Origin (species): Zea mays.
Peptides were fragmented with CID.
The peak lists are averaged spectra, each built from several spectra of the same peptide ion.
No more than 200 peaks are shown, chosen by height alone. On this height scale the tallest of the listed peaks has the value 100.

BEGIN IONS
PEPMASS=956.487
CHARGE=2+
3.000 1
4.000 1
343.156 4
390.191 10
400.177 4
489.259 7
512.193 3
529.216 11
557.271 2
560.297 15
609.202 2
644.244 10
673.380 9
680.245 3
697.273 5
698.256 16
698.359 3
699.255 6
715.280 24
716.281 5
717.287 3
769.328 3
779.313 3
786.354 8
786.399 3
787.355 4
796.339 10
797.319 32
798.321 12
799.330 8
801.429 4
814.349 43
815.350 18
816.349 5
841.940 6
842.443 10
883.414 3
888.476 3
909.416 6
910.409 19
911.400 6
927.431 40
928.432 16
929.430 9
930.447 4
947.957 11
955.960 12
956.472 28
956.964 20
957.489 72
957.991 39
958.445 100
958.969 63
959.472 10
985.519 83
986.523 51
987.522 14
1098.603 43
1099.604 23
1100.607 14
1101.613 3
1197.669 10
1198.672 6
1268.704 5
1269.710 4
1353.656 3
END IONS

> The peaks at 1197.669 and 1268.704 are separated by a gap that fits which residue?
The difference is 71.035, which corresponds to alanine (A), residue mass 71.037.

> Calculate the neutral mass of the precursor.
The calculation (m/z − 1.00728) × 2 returns 1910.959 Da.

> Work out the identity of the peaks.
* 390.191 = y3 +ENK
* 489.259 = y4 +V
* 560.297 = y5 +A
* 673.380 = y6 +I
* 801.429 = y7 +Q
* 888.476 = y8 +S
* 985.519 = y9 +P
* 1098.603 = y10 +L
* 1197.669 = y11 +V
* 1268.704 = y12 +A
* 841.940 = y16^2+
* 343.156 = b3 +DNI
* 400.177 = b4 +G
* 529.216 = b5 +E
* 644.244 = b6 +D
* 715.280 = b7 +A
* 814.349 = b8 +V
* 927.431 = b9 +L
* 512.193 = b5-NH3
* 697.273 = b7-H2O
* 698.256 = b7-NH3
* 796.339 = b8-H2O
* 797.319 = b8-NH3
* 909.416 = b9-H2O
* 910.409 = b9-NH3
* 786.354 = a8
* 947.957 = precursor-NH3^2+
* 956.472 = precursor^2+
* 699.255 = b7-NH3 isotope
* 716.281 = b7 isotope
* 717.287 = b7 2nd isotope
* 787.355 = a8 isotope
* 798.321 = b8-NH3 isotope
* 799.330 = b8-NH3 2nd isotope
* 815.350 = b8 isotope
* 816.349 = b8 2nd isotope
* 842.443 = y16^2+ isotope
* 911.400 = b9-NH3 isotope
* 928.432 = b9 isotope
* 929.430 = b9 2nd isotope
* 930.447 = b9 3rd isotope
* 956.964 = precursor^2+ isotope
* 986.523 = y9 isotope
* 987.522 = y9 2nd isotope
* 1099.604 = y10 isotope
* 1100.607 = y10 2nd isotope
* 1101.613 = y10 3rd isotope
* 1198.672 = y11 isotope
* 1269.710 = y12 isotope

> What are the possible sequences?
DNIGEDAVLPSQIAVENK (0.99)

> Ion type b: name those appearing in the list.
b3, b4, b5, b6, b7, b8 and b9.

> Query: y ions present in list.
y3, y4, y5, y6, y7, y8, y9, y10, y11, y12 and y16.

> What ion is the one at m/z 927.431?
The peak at m/z 927.431 is b9: the first 9 residues (DNIGEDAVL), charge 1+.